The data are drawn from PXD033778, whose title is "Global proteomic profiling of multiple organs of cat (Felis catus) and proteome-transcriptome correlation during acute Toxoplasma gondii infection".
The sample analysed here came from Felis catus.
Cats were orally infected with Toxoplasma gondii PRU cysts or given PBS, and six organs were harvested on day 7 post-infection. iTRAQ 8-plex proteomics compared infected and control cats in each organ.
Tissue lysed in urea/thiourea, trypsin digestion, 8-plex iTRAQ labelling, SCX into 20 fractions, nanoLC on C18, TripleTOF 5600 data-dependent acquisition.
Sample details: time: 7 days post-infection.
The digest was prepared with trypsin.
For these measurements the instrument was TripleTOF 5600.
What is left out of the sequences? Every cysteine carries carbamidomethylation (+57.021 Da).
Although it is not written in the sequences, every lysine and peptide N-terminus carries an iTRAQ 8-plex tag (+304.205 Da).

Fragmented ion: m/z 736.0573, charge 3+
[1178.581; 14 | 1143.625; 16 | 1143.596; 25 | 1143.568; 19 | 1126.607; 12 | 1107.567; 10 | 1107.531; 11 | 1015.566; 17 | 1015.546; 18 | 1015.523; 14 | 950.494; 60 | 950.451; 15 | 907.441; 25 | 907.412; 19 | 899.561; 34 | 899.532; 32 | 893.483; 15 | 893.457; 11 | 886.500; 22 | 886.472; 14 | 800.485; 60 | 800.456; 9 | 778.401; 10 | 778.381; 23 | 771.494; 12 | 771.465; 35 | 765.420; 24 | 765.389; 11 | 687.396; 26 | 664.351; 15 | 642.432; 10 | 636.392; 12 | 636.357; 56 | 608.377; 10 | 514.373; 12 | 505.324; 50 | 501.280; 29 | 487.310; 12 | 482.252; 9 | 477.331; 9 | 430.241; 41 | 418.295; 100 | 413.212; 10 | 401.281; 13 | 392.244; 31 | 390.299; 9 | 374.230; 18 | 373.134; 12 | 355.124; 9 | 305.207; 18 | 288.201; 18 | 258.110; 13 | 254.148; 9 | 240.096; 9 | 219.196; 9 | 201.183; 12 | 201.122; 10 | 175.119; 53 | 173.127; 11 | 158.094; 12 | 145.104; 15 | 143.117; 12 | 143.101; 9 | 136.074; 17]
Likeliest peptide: SLMEQGIQEDEQLLLR [very high, 99%]
Mods: only the fixed ones
Molecular formula: C87[13C]7H160N25[15N]O32S
Protein: PH domain-containing protein (FERMT2, A0ABI7X993)
Peak annotations:
[1178.581; 14 <none> | 1143.625; 16 <none> | 1143.596; 25 <y9> | 1143.568; 19 <none> | 1126.607; 12 <none> | 1107.567; 10 <none> | 1107.531; 11 <none> | 1015.566; 17 <none> | 1015.546; 18 <y8> | 1015.523; 14 <none> | 950.494; 60 <b6> | 950.451; 15 <none> | 907.441; 25 <none> | 907.412; 19 <none> | 899.561; 34 <none> | 899.532; 32 <none> | 893.483; 15 <b5> | 893.457; 11 <none> | 886.500; 22 <y7> | 886.472; 14 <none> | 800.485; 60 <none> | 800.456; 9 <none> | 778.401; 10 <none> | 778.381; 23 <none> | 771.494; 12 <none> | 771.465; 35 <y6> | 765.420; 24 <b4> | 765.389; 11 <none> | 687.396; 26 <none> | 664.351; 15 <none> | 642.432; 10 <y5> | 636.392; 12 <none> | 636.357; 56 <b3> | 608.377; 10 <a3> | 514.373; 12 <y4> | 505.324; 50 <b2> | 501.280; 29 <none> | 487.310; 12 <b2-H2O> | 482.252; 9 <none> | 477.331; 9 <a2> | 430.241; 41 <none> | 418.295; 100 <none> | 413.212; 10 <none> | 401.281; 13 <y3> | 392.244; 31 <b1> | 390.299; 9 <none> | 374.230; 18 <none> | 373.134; 12 <internal QED> | 355.124; 9 <internal QED-H2O> | 305.207; 18 <none> | 288.201; 18 <y2> | 258.110; 13 <none> | 254.148; 9 <none> | 240.096; 9 <none> | 219.196; 9 <none> | 201.183; 12 <none> | 201.122; 10 <none> | 175.119; 53 <y1> | 173.127; 11 <none> | 158.094; 12 <y1-NH3> | 145.104; 15 <none> | 143.117; 12 <none> | 143.101; 9 <none> | 136.074; 17 <none>]